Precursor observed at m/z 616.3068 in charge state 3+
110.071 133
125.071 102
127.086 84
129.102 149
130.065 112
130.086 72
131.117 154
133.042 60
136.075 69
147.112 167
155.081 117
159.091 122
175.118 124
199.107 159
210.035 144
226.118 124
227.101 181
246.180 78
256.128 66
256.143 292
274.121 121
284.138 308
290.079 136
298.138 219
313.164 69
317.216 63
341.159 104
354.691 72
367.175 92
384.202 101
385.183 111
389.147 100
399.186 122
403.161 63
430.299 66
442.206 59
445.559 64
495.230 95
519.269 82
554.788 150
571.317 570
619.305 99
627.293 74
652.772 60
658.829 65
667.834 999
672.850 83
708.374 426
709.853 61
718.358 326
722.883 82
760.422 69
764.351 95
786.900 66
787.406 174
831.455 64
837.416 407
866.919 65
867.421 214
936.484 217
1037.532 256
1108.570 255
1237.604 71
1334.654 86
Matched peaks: {"y1 +R": 175.118, "y5": 571.317, "y6 +H": 708.374, "y6²⁺": 354.691, "y7 +E": 837.416, "y8 +V": 936.484, "y9 +T": 1037.532, "y9²⁺": 519.269, "y10 +A": 1108.570, "y10²⁺": 554.788, "y11 +E": 1237.604, "y11²⁺": 619.305, "y12 +P": 1334.654, "y12²⁺": 667.834, "y13²⁺ +T": 718.358, "b3 +AGP": 226.118, "y12-H2O²⁺": 658.829, "b5-H2O": 495.230, "internal GP-CO": 127.086, "internal GP": 155.081, "internal TP": 199.107, "internal PE": 227.101, "internal PW-CO": 256.143, "internal PW": 284.138, "internal PEA": 298.138, "internal GPW": 341.159, "internal PWT-H2O": 367.175, "internal PWT": 385.183, "internal TPEA": 399.186, "internal GPWT": 442.206, "internal PEATVE": 627.293, "immonium H": 110.071, "immonium W": 159.091}
Candidate: AGPWTPEATVEHPEAVR
Assignment confidence: 99%
Competing matches: none
Modifications: none | Formula: C82H123N23O26 | Calculated monoisotopic mass: 1845.9010 Da | Share of listed intensity explained: 69% | Observed mass: 1845.899 Da | Stretches of unproven order: A1-P3, P13-V16

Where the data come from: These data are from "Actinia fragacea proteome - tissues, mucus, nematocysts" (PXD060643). The sample analysed here came from Actinia fragacea. Sample details: extract: SDT buffer protein extract, trypsin digest. Digest: trypsin. Run on Q Exactive HF, fragmented with HCD.